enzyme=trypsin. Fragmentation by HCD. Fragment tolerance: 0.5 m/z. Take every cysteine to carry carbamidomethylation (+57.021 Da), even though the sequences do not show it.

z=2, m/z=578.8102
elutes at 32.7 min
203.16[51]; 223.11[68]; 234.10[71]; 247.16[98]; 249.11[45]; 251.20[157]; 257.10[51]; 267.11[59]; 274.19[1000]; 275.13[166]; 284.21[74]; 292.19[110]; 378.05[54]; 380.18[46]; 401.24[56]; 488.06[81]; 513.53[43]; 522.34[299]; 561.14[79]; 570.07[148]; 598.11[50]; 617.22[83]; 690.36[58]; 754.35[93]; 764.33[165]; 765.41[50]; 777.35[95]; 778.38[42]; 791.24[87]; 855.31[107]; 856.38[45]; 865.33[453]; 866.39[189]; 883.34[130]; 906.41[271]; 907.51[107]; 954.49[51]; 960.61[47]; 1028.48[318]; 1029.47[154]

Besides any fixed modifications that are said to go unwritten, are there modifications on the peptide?
No modifications to list.

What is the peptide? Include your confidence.
IHEFNDIIR
Confidence: 90%
Competing matches: KYTFEVDVR (confidence 5%)
More than one peptide fits the precursor and some of the fragments.

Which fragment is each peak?
522.34  y8^2+
906.41  y7
251.20  b2
570.07  precursor-H2O^2+
907.51  y7 iso1
777.35  y6
234.10  b2-NH3
223.11  a2
401.24  y3
954.49  a8
380.18  b3
778.38  y6 iso1

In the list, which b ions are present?
b2 and b3.

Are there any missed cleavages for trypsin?
No missed cleavages.

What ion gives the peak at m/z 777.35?
You are looking at y6 at m/z 777.35, which corresponds to the last 6 residues (FNDIIR), charge 1+.